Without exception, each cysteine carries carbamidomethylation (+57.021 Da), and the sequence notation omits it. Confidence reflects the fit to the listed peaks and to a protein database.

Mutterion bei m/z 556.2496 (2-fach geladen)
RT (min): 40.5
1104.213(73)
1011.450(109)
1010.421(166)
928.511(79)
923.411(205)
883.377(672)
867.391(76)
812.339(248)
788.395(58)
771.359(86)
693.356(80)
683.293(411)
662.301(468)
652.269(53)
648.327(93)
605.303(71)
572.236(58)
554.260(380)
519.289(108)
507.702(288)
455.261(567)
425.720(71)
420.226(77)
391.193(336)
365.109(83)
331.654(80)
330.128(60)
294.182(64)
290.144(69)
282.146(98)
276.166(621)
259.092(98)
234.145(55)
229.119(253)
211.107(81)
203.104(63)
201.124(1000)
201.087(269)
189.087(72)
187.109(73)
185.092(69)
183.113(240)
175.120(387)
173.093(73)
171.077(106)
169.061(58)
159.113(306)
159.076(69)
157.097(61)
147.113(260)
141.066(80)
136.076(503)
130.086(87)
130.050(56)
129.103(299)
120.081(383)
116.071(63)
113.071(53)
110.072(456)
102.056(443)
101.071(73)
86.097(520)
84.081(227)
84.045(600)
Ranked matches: {"EVAEEYTDR": "99%"}
Elemental formula: C46H70N12O20; Bond coverage: 7 of 8; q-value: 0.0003; Protein match: G protein-coupled receptor kinase 6 (Grk6, O70293); Position in protein: 403-411; Protein's organism: Mus musculus; Precursor neutral mass: 1110.485 Da
Peak identities: 84.045: imm(E-H2O), 102.056: a1, 136.076: imm(Y), 175.120: y1, 201.124: a2, 211.107: b2-H2O, 229.119: b2, 282.146: b3-H2O, 290.144: y2, 330.128: int. AEE, 391.193: y3, 554.260: y4, 683.293: y5, 812.339: y6, 883.377: y7

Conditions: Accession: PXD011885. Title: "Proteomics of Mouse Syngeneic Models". In terms of species, the sample is from Mus musculus. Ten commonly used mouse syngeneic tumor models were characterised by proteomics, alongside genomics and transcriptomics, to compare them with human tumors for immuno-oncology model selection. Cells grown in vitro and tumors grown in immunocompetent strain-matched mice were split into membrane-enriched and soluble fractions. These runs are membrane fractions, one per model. Conditions of this sample: strain: EMT6; tumor type: breast cancer; extract: membrane-enriched fraction. Peptides were generated by digestion with trypsin. Spectra from Q Exactive, fragmentation method HCD.